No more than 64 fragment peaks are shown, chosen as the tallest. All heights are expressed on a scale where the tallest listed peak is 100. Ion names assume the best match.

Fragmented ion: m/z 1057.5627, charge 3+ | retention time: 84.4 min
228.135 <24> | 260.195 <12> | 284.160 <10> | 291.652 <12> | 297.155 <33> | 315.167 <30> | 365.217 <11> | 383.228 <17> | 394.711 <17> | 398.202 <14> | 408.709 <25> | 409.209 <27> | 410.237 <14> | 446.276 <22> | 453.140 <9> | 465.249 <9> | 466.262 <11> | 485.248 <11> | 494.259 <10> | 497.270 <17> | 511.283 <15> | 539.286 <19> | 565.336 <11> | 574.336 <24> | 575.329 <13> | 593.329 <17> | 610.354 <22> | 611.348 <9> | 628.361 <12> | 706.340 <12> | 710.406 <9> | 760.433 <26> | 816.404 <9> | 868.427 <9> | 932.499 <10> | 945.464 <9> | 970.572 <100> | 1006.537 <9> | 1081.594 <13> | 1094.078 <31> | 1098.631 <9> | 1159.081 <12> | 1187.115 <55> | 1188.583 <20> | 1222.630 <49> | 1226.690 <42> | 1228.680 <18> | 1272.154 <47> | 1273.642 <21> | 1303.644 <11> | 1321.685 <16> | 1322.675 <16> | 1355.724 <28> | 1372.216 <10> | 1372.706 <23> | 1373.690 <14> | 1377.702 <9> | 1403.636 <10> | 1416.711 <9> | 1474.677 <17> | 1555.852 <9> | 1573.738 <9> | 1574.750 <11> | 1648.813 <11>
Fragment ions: 260.195 [y2 +LK], 446.276 [y3 +W], 574.336 [y4 +Q], 760.433 [y6 +SV], 970.572 [y8 +PI], 1098.631 [y9 +Q], 1226.690 [y11 +GA], 1355.724 [y12 +E], 1555.852 [y14 +SI], 1094.078 [y20²⁺], 1187.115 [y22²⁺ +GE], 1222.630 [y23²⁺ +A], 1272.154 [y24²⁺ +V], 1321.685 [y25²⁺ +V], 1372.216 [y26²⁺ +T], 228.135 [b2 +LN], 315.167 [b3 +S], 628.361 [b6 +LTV], 1081.594 [b11], 1303.644 [b13 +AE[Cation:Na]], 1416.711 [b14 +L], 297.155 [b3-H2O], 410.237 [b4-H2O], 511.283 [b5-H2O], 610.354 [b6-H2O], 611.348 [b6-NH3], 710.406 [b7-NH3], 1372.706 [y26²⁺ isotope]
Sequence: LNSLTVVAGEPAELQASIEGAQPISVQWLK with a sodium ion in place of a proton (+21.982 Da) (unlocalised)
Confidence in the match: high, 90%
Source protein: Titin (Ttn, A2ASS6) | Protein positions: 6504-6533 | Taxon: Mus musculus | Observed mass: 3169.666 Da

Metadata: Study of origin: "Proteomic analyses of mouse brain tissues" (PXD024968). Taxonomy: Mus musculus. The peptides come from proteins digested with trypsin. Acquired on Q Exactive HF with HCD.